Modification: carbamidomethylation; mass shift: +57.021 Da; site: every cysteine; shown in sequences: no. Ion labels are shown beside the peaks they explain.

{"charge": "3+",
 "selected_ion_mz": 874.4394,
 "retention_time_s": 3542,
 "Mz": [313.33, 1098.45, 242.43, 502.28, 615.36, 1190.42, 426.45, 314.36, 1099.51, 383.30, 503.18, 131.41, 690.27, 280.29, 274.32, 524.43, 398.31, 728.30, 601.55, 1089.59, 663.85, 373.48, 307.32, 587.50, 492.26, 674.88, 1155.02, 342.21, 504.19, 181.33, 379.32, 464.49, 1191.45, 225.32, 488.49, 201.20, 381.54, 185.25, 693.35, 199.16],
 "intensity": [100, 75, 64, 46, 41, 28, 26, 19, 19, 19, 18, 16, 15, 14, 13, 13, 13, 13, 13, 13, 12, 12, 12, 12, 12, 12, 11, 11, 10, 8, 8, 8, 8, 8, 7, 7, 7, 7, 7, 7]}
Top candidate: no peptide assigned

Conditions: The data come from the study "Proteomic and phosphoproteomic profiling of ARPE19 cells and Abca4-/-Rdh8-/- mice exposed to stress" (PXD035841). Organisms in this study: Homo sapiens and Mus musculus. Sample conditions: genotype: Abca4-/-Rdh8-/- double knockout; material: retina. The digest was prepared with trypsin. Acquired on Orbitrap Fusion Lumos with HCD. The fragment scans are low resolution (about ±0.5 m/z).